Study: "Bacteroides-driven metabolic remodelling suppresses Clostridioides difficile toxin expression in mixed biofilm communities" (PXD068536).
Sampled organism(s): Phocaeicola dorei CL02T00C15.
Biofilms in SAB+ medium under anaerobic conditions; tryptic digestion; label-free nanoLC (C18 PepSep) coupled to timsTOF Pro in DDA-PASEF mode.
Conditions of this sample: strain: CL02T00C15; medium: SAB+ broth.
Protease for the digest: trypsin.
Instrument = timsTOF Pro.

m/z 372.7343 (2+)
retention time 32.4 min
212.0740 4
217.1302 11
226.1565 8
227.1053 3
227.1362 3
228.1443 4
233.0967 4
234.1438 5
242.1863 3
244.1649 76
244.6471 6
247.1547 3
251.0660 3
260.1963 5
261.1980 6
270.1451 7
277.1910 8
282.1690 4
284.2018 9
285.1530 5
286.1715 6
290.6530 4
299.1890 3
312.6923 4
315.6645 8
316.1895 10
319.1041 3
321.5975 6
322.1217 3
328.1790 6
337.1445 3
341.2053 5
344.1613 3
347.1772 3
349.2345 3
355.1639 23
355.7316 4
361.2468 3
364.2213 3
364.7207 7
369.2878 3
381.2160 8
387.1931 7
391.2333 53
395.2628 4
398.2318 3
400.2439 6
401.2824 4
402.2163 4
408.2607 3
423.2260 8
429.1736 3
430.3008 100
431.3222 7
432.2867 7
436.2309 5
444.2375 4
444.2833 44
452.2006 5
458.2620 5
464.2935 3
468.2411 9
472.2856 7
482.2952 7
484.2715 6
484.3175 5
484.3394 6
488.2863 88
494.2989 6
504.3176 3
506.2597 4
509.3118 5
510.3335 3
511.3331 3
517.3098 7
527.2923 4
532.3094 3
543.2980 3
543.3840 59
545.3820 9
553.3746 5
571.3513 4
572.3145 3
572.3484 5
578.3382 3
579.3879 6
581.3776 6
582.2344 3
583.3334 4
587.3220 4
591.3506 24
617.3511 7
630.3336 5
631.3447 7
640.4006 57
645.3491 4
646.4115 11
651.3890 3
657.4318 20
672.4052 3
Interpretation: SNIGLLK
Confidence: strong, 90%
Chemical formula: C33H61N9O10 | Calculated monoisotopic mass: 743.4541 Da | Backbone bonds with an ion: 4 of 6 | Neutral mass: 743.454 Da
Annotated peaks: 242.1863 -> y2-H2O, 260.1963 -> y2, 355.1639 -> b4-NH3, 364.2213 -> prec-NH3(2+), 430.3008 -> y4, 468.2411 -> b5-NH3, 543.3840 -> y5, 640.4006 -> y6-NH3, 657.4318 -> y6